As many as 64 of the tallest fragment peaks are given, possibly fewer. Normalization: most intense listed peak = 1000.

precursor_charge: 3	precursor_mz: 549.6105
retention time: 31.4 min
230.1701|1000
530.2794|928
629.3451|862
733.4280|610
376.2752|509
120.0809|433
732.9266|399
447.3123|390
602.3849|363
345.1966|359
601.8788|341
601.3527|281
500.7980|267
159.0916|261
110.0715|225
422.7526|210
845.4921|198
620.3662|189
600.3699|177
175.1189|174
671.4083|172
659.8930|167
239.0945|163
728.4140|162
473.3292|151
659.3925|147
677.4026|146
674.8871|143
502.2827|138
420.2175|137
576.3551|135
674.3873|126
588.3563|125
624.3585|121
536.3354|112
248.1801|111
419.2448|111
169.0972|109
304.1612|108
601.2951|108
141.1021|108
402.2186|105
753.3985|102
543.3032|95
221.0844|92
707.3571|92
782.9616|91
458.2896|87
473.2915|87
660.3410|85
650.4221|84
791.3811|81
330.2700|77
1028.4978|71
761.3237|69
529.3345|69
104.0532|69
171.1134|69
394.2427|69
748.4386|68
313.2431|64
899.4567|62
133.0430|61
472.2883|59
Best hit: (+229.16)-LWAATNC(+57.02)APEER
Certainty: medium, 80%
Other contenders: something unlisted (very low, 20%)
Precursor neutral mass: 1645.810 Da
Identified fragments:
230.17,intact tag
159.09,immonium W
600.37,b3
175.12,y1
671.41,b4
304.16,y2
601.30,y5
761.32,y6
529.33,b2
133.04,immonium C(cam)

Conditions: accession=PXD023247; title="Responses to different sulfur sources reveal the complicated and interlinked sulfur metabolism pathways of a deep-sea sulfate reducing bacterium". Species: Oceanidesulfovibrio marinus. Experimental condition: run type: fraction series; strain: CS1; material: cells. Cleaved with trypsin. Instrument and fragmentation method: Q Exactive Plus, HCD.